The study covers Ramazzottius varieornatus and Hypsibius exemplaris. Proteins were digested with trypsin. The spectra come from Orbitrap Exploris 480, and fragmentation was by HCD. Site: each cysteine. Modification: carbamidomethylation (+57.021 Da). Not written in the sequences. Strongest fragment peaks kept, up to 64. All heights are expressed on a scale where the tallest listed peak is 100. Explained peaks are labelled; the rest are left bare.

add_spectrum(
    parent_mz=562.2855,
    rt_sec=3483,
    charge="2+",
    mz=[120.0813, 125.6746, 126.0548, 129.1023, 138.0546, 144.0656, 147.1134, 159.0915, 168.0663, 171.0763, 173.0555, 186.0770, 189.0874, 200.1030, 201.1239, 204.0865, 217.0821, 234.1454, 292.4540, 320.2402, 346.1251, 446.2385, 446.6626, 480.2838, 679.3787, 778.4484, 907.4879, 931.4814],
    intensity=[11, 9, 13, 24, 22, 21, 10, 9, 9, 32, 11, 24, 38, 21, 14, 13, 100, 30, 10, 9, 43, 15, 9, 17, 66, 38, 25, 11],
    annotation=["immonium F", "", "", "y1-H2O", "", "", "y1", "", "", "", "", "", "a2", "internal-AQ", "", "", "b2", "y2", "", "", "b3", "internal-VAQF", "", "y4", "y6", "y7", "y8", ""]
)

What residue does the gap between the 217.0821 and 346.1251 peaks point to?
Gap of 129.0430 observed, consistent with residue mass 129.0426 for glutamate (E).

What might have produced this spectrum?
#1 TDEVAQFVSK	0.99

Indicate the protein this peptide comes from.
Succinate--CoA ligase [GDP-forming] subunit beta, mitochondrial (RvY_05552-1, A0A1D1UZ19, Ramazzottius varieornatus), residues 112 to 121.

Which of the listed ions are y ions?
y1, y2, y4, y6, y7 and y8.